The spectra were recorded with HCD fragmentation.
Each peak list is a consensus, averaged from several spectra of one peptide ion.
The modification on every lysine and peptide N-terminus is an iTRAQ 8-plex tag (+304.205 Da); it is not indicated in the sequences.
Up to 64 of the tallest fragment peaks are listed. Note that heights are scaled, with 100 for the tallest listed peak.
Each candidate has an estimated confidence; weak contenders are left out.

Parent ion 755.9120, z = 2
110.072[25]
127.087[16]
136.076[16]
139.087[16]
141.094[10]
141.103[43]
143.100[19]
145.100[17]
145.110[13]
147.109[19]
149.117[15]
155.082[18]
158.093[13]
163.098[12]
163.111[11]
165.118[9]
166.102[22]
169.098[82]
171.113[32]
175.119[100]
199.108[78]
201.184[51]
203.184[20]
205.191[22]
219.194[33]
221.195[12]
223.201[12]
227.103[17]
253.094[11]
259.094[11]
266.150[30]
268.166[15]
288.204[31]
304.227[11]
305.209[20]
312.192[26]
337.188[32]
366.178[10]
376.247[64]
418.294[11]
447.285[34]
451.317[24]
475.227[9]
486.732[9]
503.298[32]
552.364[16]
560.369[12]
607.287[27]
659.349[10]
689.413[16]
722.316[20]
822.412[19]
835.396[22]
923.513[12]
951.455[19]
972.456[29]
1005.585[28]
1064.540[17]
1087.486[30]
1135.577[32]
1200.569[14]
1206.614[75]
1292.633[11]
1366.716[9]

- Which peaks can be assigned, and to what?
  175.119 (y1 +R), 475.227 (y4 +AND), 659.349 (y6 +AI), 822.412 (y7 +Y), 951.455 (y8 +E), 1064.540 (y9 +I), 1135.577 (y10 +A), 376.247 (b1 +A), 447.285 (b2 +A), 560.369 (b3 +I), 689.413 (b4 +E), 923.513 (b6 +YA), 158.093 (y1-NH3), 136.076 (immonium Y), 305.209 (intact tag)

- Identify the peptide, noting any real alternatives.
  * AAIEYAIANDR (0.99)

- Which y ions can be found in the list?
  y1, y4, y6, y7, y8, y9 and y10.

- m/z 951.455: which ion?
  The peak at m/z 951.455 is the ion y8, which here means the last 8 residues (EYAIANDR), charge 1+.

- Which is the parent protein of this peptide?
  Isocitrate dehydrogenase [NADP] (icd, P08200), residues 212 to 222.